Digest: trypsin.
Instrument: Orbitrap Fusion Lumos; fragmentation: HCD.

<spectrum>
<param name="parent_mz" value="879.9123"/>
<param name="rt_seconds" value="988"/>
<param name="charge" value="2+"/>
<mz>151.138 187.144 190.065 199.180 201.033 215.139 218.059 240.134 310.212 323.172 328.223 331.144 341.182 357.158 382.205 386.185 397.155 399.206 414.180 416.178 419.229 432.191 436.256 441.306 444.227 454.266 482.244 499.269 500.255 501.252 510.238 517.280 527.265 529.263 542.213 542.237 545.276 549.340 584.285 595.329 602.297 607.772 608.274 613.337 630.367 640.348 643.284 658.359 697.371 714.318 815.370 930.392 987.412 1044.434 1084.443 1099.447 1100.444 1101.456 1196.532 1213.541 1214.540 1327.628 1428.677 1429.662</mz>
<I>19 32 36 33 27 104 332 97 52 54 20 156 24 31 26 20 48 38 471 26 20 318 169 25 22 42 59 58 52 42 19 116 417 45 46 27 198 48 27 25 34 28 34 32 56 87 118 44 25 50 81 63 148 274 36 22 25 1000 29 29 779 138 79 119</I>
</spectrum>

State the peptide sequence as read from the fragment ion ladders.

The neutral mass of the precursor (m/z 879.9123, 2+) is 1757.810 Da.

The y-ion series, read from the C-terminus, with a start of 19.018 (water plus a proton):
y1 151.138: +132.120 = K(+4.03)
y3 382.205: +231.067 = perhaps A + C(+57.02) (order unknown)
y4 542.237: +160.032 = C(+57.02)
y5 643.284: +101.047 = T
y6 714.318: +71.034 = A
y7 815.370: +101.052 = T
y8 930.392: +115.022 = D
y9 987.412: +57.020 = G
y10 1044.434: +57.022 = G
y11 1101.456: +57.022 = G
y12 1214.540: +113.084 = L/I
y13 1327.628: +113.088 = L/I
y14 1428.677: +101.049 = T
The last y ion falls 330.14 short of MH+, which corresponds to unidentified residues

b series | from N-terminus | start H+ (1.007):
b2 218.059: +217.052 = perhaps C(+57.02) + G (order unknown)
b3 331.144: +113.085 = L/I
b4 432.191: +101.047 = T
b5 545.276: +113.085 = L/I
b6 658.359: +113.083 = L/I

Together the steps give <gap 217.052>LTLLGGGDTATC(+57.02)<gap 231.067>K(+4.03), with each open stretch written as its mass. Leu and Ile weigh the same, so both are written L.

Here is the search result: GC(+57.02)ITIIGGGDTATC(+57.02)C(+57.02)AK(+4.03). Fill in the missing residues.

217.052 = GC(+57.02) (calculated 217.052)
231.067 = C(+57.02)A (calculated 231.068)
The peptide's calculated mass is 1757.805 Da.

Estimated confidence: secure
Fragment ions: 1101.456 is y11, 1214.540 is y12, 414.180 is b4-H2O, 527.265 is b5-H2O, 218.059 is b2, 432.191 is b4, 1044.434 is y10, 545.276 is b5, 331.144 is b3, 987.412 is y9, 1327.628 is y13, 643.284 is y5, 517.280 is a5, 215.139 is internal IT, 640.348 is b6-H2O, 815.370 is y7, 1428.677 is y14, 930.392 is y8, 630.367 is a6, 310.212 is internal ITI-H2O, 714.318 is y6, 658.359 is b6, 1084.443 is y11-NH3, 190.065 is a2, 608.274 is y12++ isotope, 187.144 is internal IT-CO, 1196.532 is y12-H2O, 607.772 is y12++, 542.237 is y4, 382.205 is y3, 441.306 is internal ITII, 697.371 is b7-H2O, 328.223 is internal ITI, 151.138 is y1